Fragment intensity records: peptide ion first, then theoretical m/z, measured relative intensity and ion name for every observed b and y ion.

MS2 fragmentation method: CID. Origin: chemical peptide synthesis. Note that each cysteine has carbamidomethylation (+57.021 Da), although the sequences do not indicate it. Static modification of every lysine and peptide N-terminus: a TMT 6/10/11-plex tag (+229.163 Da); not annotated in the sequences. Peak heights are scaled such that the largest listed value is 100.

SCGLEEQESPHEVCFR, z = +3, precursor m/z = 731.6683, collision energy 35
	241.613:7 y3^2
	317.202:3 b1
	322.187:3 y2
	424.198:54 y6^2
	472.724:51 y7^2
	477.233:3 b2
	482.218:29 y3
	516.240:14 y8^2
	534.254:18 b3
	580.761:3 y9^2
	581.286:61 y4
	644.791:7 y10^2
	647.338:49 b4
	709.312:29 y11^2
	710.329:61 y5
	742.338:16 b11^2
	773.833:2 y12^2
	776.381:79 b5
	806.859:42 b12^2
	830.375:1 y13^2
	847.388:29 y6
	856.393:23 b13^2
	858.886:4 y14^2
	905.424:52 b6
	936.409:6 b14^2
	938.901:1 y15^2
	944.441:100 y7
	1009.943:8 b15^2
	1031.473:33 y8
	1033.482:27 b7
	1160.515:16 y9
	1162.525:28 b8
	1249.557:26 b9
	1288.574:3 y10
	1346.610:1 b10
	1417.616:1 y11

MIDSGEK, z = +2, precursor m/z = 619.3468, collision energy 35
	361.211:24 b1
	376.276:30 y1
	474.295:28 b2
	505.318:5 y2
	562.340:10 y3
	589.322:100 b3
	649.372:99 y4
	676.354:7 b4
	733.375:4 b5
	764.399:36 y5
	862.418:19 b6
	877.483:25 y6

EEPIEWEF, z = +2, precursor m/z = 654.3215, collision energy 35
	295.129:17 y2
	481.208:31 y3
	488.255:12 b2
	585.308:5 b3
	610.251:36 y4
	698.392:44 b4
	820.388:7 y6
	827.435:100 b5
	1013.514:78 b6
	1142.557:8 b7

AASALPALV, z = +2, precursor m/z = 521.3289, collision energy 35
	231.170:4 y2
	399.260:83 y4
	643.398:100 b5
	811.488:29 b7